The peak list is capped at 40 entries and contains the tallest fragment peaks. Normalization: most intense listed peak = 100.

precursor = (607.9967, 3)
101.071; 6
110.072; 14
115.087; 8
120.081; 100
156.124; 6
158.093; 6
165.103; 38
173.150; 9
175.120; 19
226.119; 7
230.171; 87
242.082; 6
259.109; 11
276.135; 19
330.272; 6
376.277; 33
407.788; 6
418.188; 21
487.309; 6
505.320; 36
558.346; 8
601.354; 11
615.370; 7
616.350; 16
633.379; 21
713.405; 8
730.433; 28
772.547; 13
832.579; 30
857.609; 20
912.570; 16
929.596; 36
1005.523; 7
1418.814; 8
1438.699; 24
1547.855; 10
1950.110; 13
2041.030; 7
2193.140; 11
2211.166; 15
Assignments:
120.081  F immonium
230.171  whole tag
505.320  y2+
376.277  y1+
730.433  y4+
633.379  y3+
276.135  b2+
616.350  y3-NH3+
601.354  internal-AK(tmt)GD
259.109  b2-NH3+
558.346  internal-EAK(tmt)
713.405  y4-NH3+
1005.523  b7+
615.370  y3-H2O+
101.071  Q immonium
487.309  y2-H2O+
Assignment: FQEAK(tmt)GDSPQEK(tmt)
Assignment confidence: confident, 99%
Modified residues: a TMT 6/10/11-plex tag on K5 and a TMT 6/10/11-plex tag on K12; Calculated mass: 1820.9674 Da; Mass error: +0.5 ppm; Intensity explained: 54%; Bonds covered: 6 of 11; Source protein: Transcription factor A, mitochondrial (TFAM, Q00059); Observed mass: 1820.968 Da

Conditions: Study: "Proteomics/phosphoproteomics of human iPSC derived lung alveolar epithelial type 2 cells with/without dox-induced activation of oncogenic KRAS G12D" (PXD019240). Source species: Homo sapiens. Sample conditions: strain: iPSC line with NKX2-1 GFP and SFTPC tdTomato reporters; material: iPSC-derived alveolar epithelial type 2 cells; genotype: doxycycline-inducible KRAS G12D in AAVS1; extract: whole proteome; tmt mix: doxycycline vs vehicle. Proteolysis: trypsin. Acquisition was done on Q Exactive HF-X. Note that fragments of known charge are reported as if singly charged.